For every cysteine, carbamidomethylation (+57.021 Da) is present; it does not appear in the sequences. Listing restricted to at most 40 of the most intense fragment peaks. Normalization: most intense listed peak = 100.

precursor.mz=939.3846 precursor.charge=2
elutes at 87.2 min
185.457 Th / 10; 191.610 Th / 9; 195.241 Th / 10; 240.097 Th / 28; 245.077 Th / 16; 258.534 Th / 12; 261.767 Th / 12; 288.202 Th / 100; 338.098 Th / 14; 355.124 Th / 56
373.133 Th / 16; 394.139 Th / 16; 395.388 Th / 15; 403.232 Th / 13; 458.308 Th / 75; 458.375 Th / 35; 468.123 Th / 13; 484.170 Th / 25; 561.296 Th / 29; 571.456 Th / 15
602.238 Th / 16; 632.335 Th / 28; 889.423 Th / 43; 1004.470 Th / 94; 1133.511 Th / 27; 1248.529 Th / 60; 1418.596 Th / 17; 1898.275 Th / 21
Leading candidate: EQDEQDEN(+0.98)GAEASADLR
Confidence: 99%
Other candidates: none
Modified residues: deamidation on N8 | Calculated mass: 1876.7559 Da | Precursor error: -0.7 ppm | Matched intensity: 65% | Protein: Moesin (MSN, P26038) | Residues: 479-495 | Organism: Homo sapiens | Stretches of unproven order: E1-D3, E4-Q5, G9-E11, S13-A14, L16-R17
Labelled peaks:
y_2 288.20
y_3 403.23
y_5 561.30
y_6 632.34
y_9 889.42
y_10 1004.47
y_11 1133.51
y_12 1248.53
b_3 373.13
b_2-H2O 240.10
b_3-H2O 355.12
b_4-H2O 484.17
int(DE) 245.08

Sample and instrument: Organism(s): Homo sapiens. Sample conditions: strain: U2OS; material: whole cell lysate; method: SILAC (light vs heavy arginine), Q Exactive Top10 DDA. How were the ions fragmented? By HCD.